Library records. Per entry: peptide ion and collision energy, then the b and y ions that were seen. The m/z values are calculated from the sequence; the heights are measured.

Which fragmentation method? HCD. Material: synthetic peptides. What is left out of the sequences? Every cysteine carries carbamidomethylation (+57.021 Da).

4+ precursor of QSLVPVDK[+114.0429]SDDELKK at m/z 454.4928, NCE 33
147.113 46 y1+
194.650 7 y3++
216.098 24 b2+
275.208 40 y2+
316.684 14 y5++
329.182 61 b3+
374.198 4 y6++
388.292 29 y3+
417.714 20 y7++
428.250 67 b4+
463.240 68 y11+++
517.334 23 y4+
525.303 24 b5+
538.783 41 y8++
596.296 79 y9++
632.361 40 y5+
645.830 35 y10++
694.357 76 y11++
747.388 30 y6+
834.420 100 y7+
1076.558 11 y8+
1191.585 23 y9+
1290.654 5 y10+

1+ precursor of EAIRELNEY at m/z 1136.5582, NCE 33
201.087 18 b2+
314.171 8 b3+
470.272 48 b4+
599.315 28 b5+
712.399 8 b6+
823.394 14 y6+
826.442 29 b7+
936.479 13 y7+
955.484 100 b8+
1007.516 61 y8+

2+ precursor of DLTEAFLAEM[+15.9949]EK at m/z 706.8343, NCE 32
147.113 9 y1+
229.118 88 b2+
276.155 10 y2+
330.166 35 b3+
423.191 50 y3+
459.209 14 b4+
530.246 19 b5+
552.233 46 y4+
623.271 100 y5+
649.321 2 y11++
677.314 8 b6+
736.355 80 y6+
790.398 2 b7+
883.423 81 y7+
954.460 73 y8+
1083.503 28 y9+
1184.550 22 y10+